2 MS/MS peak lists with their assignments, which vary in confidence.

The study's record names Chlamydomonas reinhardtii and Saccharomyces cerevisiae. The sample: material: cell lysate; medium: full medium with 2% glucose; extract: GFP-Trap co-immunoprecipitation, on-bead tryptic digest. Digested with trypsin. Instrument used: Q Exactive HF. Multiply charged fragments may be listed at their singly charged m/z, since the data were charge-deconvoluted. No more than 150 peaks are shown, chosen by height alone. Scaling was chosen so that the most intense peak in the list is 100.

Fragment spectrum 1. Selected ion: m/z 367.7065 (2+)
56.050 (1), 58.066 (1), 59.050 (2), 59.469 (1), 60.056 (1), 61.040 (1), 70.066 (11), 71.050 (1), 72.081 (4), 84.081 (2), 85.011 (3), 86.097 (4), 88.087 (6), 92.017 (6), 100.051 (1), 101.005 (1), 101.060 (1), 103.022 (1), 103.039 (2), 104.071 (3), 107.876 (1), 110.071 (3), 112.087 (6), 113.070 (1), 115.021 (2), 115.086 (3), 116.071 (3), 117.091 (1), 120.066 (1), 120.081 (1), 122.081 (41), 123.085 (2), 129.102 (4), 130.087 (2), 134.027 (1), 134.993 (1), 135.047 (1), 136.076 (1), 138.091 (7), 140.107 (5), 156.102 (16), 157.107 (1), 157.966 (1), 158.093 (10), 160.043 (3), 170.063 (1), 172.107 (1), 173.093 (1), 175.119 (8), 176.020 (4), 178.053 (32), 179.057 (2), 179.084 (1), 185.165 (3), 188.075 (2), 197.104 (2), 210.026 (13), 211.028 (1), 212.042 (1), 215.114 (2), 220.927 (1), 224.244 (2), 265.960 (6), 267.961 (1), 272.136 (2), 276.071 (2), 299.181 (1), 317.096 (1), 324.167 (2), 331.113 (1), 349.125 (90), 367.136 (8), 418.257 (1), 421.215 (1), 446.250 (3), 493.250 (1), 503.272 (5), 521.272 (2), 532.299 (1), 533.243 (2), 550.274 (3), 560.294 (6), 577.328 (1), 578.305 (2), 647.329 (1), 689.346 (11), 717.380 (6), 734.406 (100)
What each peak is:
175.119: y1+
493.250: y5+
550.274: y6+
299.181: b3+
446.250: b4+
503.272: b5+
560.294: b6+
157.107: y1-H2O+
158.093: y1-NH3+
215.114: y2-NH3+
272.136: y3-NH3+
533.243: y6-NH3+
418.257: a4+
532.299: a6+
734.406: precursor+
112.087: imm R-NH3
120.081: imm F
Top candidate: R(me2)GGFGGR
Match confidence: tentative, 40%

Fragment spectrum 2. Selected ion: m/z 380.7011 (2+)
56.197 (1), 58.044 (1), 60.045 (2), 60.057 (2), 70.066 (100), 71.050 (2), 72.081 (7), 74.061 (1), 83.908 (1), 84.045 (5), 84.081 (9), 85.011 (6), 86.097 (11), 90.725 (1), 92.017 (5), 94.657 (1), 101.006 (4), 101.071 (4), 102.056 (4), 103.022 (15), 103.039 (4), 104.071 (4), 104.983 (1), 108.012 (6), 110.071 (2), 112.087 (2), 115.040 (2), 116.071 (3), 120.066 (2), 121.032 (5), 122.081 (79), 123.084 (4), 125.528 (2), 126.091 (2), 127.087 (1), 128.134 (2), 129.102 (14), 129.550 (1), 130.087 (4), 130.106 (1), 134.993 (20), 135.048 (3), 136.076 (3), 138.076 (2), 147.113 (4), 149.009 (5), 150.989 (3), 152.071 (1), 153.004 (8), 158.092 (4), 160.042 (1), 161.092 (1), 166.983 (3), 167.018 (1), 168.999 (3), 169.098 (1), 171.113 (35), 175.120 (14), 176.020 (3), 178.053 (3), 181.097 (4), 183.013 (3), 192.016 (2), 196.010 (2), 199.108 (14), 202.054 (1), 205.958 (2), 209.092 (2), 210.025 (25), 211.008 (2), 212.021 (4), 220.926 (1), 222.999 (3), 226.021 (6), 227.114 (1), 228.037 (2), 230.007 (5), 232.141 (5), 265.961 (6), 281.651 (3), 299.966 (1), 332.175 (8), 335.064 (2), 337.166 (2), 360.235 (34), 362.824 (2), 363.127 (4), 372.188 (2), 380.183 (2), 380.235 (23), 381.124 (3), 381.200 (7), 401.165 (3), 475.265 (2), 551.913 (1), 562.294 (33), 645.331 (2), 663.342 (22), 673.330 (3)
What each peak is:
175.120: y1+
232.141: y2+
360.235: y3+
475.265: y4+
562.294: y5+
281.651: y5++
663.342: y6+
332.175: y6++
199.108: b2+
401.165: b4+
158.092: y1-NH3+
645.331: y6-H2O+
181.097: b2-H2O+
171.113: a2+
372.188: precursor-NH3++
60.045: imm S
70.066: imm P
74.061: imm T
84.081: imm K-NH3
112.087: imm R-NH3
Top candidate: PTSDKGR
Match confidence: firm, 99%
Explained intensity: 43%; Cleavages seen: 6 of 6; Order taken from the database: none